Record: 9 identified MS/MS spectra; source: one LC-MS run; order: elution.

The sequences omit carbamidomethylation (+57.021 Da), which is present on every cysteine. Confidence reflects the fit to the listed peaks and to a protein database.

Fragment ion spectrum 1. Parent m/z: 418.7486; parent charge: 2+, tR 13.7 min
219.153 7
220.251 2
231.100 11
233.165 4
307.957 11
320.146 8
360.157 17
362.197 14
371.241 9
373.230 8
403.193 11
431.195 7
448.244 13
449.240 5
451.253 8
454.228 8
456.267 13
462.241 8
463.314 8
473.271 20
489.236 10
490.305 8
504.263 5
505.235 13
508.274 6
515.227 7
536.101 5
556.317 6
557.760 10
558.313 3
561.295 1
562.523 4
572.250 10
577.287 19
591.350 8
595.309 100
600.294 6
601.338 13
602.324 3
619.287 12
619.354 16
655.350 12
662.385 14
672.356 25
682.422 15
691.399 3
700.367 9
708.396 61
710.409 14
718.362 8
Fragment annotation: 231.10 = internal TE | 371.24 = b3-H2O | 448.24 = y4 | 473.27 = b4-NH3 | 490.31 = b4 | 591.35 = a5 | 595.31 = y5 | 601.34 = b5-H2O | 602.32 = b5-NH3 | 619.35 = b5 | 708.40 = y6
Sequence: KLFTEAK
Chance of being right: 0.95
Could also be: none
Chemical formula: C39H65N9O11; Precursor error: +2.7 ppm; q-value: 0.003; Order not shown by the fragments: A6-K7

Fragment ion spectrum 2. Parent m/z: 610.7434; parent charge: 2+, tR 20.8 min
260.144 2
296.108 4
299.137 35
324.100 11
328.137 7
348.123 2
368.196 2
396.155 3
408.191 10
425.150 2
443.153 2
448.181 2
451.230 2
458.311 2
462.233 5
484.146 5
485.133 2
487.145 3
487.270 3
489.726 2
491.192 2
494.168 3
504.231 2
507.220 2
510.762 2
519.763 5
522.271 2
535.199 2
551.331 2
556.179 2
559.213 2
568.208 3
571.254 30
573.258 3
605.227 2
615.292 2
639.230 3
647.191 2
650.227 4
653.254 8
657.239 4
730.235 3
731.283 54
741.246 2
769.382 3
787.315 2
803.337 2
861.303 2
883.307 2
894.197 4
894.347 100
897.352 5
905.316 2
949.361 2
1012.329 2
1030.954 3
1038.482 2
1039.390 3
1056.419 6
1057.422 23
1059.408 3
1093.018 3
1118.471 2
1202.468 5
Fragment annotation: 296.11 = internal YC-CO | 299.14 = a2 | 324.10 = internal YC | 408.19 = y3 | 425.15 = internal YCT | 571.25 = y4 | 647.19 = internal YCYC | 650.23 = b4 | 731.28 = y5 | 894.35 = y6
Sequence: YYYCYCTK
Chance of being right: 0.99
Could also be: none
Chemical formula: C56H73N11O16S2; Precursor error: +3.6 ppm; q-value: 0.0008; Order not shown by the fragments: C6-K8

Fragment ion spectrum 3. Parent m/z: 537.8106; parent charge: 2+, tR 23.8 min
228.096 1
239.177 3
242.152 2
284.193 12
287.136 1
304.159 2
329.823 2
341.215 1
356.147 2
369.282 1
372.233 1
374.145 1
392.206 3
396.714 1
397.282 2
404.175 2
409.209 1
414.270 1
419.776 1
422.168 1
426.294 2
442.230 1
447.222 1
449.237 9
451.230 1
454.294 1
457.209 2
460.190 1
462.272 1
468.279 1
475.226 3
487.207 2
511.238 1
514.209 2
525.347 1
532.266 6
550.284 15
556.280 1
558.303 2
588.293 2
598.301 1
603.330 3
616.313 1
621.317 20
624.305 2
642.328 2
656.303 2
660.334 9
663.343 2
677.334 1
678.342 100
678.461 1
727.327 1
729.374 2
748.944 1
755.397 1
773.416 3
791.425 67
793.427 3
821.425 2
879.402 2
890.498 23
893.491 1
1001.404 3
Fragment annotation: 242.15 = internal IGA | 284.19 = b3 | 287.14 = internal GATG | 397.28 = b4 | 449.24 = y5 | 454.29 = b5 | 525.35 = b6 | 532.27 = y6-H2O | 550.28 = y6 | 621.32 = y7 | 660.33 = y8-H2O | 678.34 = y8 | 773.42 = y9-H2O | 791.43 = y9 | 890.50 = y10
Sequence: ALVIGATGSTGK
Chance of being right: 0.99
Could also be: none
Chemical formula: C46H83N13O16; Precursor error: -1.3 ppm; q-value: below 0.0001; Order not shown by the fragments: A1-L2, G8-K12

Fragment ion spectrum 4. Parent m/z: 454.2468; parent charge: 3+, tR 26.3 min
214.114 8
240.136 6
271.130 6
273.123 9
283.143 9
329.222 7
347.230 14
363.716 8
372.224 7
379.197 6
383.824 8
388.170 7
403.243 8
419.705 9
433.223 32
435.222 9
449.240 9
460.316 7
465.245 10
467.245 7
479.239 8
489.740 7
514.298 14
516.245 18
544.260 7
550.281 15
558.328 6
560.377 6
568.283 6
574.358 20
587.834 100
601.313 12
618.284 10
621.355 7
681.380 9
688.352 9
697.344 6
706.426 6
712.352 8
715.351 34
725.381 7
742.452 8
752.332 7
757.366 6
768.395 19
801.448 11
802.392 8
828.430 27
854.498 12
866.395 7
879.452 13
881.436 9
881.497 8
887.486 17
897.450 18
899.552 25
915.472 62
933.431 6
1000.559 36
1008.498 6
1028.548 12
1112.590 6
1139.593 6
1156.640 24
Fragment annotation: 283.14 = internal PAN | 329.22 = y3-H2O | 347.23 = y3 | 433.22 = internal FER | 460.32 = y4 | 514.30 = y9^2 | 574.36 = y5 | 587.83 = y10^2 | 742.45 = y7 | 1156.64 = y10-H2O
Sequence: GEFERPANLSIK
Chance of being right: 0.99
Could also be: none
Chemical formula: C60H97N17O19; Precursor error: +2.9 ppm; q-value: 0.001; Order not shown by the fragments: G1-E2, E4-R5, P6-A7, S10-K12

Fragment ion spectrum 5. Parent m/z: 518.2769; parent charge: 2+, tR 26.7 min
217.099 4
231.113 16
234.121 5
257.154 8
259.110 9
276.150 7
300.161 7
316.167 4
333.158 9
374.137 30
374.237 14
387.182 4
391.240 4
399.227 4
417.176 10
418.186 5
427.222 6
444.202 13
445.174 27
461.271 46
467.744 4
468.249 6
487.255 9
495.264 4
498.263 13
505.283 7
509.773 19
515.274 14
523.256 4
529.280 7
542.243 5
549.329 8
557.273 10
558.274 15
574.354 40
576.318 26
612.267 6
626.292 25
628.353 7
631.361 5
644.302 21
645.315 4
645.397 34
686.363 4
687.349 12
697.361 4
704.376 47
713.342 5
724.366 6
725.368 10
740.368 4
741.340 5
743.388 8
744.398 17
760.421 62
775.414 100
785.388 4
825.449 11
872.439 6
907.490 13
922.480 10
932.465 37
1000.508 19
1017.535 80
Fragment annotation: 259.11 = b2-NH3 | 374.14 = b3-NH3 | 374.24 = y3 | 445.17 = b4-NH3 | 461.27 = y4 | 557.27 = b5-H2O | 574.35 = y5 | 644.30 = b6-H2O | 645.40 = y6 | 743.39 = y7-NH3 | 760.42 = y7 | 907.49 = y8
Sequence: QFDALSVQK
Chance of being right: 0.99
Could also be: none
Chemical formula: C46H74N12O15; Precursor error: -0.4 ppm; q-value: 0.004; Order not shown by the fragments: V7-K9

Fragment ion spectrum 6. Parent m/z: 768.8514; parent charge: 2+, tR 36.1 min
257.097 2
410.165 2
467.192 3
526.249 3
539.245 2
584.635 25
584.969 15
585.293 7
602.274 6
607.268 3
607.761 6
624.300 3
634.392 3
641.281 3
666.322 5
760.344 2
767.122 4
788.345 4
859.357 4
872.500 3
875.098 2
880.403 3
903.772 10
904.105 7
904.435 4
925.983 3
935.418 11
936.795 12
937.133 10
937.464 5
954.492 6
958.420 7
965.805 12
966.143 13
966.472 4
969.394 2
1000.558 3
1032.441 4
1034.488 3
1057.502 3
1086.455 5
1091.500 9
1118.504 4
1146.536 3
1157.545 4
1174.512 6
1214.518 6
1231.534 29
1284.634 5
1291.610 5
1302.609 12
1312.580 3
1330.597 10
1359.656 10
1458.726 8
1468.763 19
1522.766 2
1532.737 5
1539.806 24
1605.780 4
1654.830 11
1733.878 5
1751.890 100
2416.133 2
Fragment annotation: 526.25 = y4 | 602.27 = b6 | 641.28 = y5 | 760.34 = precursor-NH3^2 | 788.35 = y6 | 935.42 = y7 | 1034.49 = y8 | 1091.50 = y9 | 1174.51 = b10
Sequence: ETNTGVFFDYSEK
Chance of being right: 0.90
Could also be: none
Chemical formula: C69H97N15O25; Precursor error: +6.7 ppm; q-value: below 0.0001; Order not shown by the fragments: E1-T4, S11-K13

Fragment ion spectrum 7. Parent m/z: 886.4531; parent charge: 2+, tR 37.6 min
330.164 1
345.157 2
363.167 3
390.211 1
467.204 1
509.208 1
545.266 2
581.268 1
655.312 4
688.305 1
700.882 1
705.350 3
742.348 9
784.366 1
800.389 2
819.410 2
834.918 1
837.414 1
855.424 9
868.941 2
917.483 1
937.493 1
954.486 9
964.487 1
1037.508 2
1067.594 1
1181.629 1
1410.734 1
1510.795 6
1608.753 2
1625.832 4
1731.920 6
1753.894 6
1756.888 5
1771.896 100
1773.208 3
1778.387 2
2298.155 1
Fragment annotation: 330.16 = internal TID | 345.16 = b3-H2O | 363.17 = b3 | 509.21 = internal HENQ | 655.31 = y5 | 688.31 = b6-NH3 | 742.35 = y6 | 800.39 = b7-H2O | 837.41 = y7-H2O | 855.42 = y7 | 917.48 = b8 | 954.49 = y8 | 1067.59 = y9 | 1181.63 = y10 | 1510.80 = y13 | 1608.75 = b14-NH3 | 1771.90 = precursor
Sequence: NFTIDNIVLSHENQK
Chance of being right: 0.99
Could also be: none
Chemical formula: C77H122N22O26; Precursor error: +0.9 ppm; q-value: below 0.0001; Order not shown by the fragments: N1-F2, I4-D5, H11-K15

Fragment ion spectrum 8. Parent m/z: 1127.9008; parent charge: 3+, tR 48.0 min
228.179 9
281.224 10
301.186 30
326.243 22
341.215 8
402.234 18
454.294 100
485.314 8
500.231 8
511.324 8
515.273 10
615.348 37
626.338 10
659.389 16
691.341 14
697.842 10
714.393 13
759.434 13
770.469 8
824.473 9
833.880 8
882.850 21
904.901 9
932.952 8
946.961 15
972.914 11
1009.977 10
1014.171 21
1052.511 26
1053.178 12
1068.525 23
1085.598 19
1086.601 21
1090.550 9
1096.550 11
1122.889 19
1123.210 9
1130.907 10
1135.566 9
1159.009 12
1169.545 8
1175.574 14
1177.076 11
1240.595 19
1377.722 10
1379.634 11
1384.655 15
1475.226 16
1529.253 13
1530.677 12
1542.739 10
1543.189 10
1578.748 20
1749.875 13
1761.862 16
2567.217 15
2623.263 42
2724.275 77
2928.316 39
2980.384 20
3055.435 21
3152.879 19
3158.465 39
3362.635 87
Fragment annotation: 301.19 = y3 | 326.24 = b3 | 341.22 = internal IVQ | 402.23 = y4 | 454.29 = b4 | 511.32 = b5 | 615.35 = y7 | 759.43 = b7 | 1052.51 = y31^3 | 1085.60 = y12 | 1086.60 = y12 isotope | 1096.55 = y21^2 | 1175.57 = y23^2 | 1377.72 = y14 | 1749.88 = y17 | 2623.26 = y26 | 2724.28 = y27
Sequence: IIVQGFTGSEGTFHASQMIEYGTNVVGGVTPGK
Chance of being right: 0.90
Could also be: none
Chemical formula: C150H233N39O48S; Precursor error: +2.8 ppm; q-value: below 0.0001; Order not shown by the fragments: G8-E10, G11-T12, F13-S16, Q17-I19, E20-Y21, G22-V26, G27-V29, P31-K33

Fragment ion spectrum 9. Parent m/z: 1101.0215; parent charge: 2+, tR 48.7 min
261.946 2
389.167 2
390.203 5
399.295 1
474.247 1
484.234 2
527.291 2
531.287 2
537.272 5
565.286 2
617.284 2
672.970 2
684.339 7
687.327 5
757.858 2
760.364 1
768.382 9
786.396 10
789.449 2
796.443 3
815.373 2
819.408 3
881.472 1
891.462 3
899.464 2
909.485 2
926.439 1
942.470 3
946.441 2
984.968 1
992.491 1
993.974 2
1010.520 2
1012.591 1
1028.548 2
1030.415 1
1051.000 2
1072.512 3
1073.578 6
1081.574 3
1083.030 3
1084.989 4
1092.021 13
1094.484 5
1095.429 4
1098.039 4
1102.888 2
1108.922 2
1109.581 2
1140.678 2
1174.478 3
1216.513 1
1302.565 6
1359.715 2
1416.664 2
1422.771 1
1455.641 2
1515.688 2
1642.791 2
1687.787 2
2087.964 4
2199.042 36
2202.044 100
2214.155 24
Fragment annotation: 389.17 = internal TSEA | 390.20 = y3 | 484.23 = b5-H2O | 537.27 = y4 | 684.34 = y5 | 687.33 = b7 | 757.86 = y12^2 | 768.38 = b8-H2O | 786.40 = b8 | 815.37 = y6 | 881.47 = b9-H2O | 984.97 = y17-H2O^2 | 993.97 = y17^2 | 1010.52 = b10-H2O | 1092.02 = precursor-H2O^2 | 1302.57 = y10 | 1642.79 = y13 | 2087.96 = y18
Sequence: ITSEAGQVLETEQMFFDQK
Chance of being right: 0.99
Could also be: none
Chemical formula: C96H149N23O34S; Precursor error: -3.3 ppm; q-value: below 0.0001; Order not shown by the fragments: S3-G6, E10-Q13, D17-K19

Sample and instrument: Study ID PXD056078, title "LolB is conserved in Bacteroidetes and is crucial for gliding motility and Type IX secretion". The specimen is from Flavobacterium johnsoniae. Membranes pelleted by ultracentrifugation, inner membrane solubilized with N-lauroylsarcosine; FASP trypsin digestion; nanoElute2 60 min gradient, C18 25 cm column; timsTOF Pro PASEF; PEAKS label-free quantification. The peptides come from proteins digested with trypsin. Mass spectrometer: timsTOF Pro.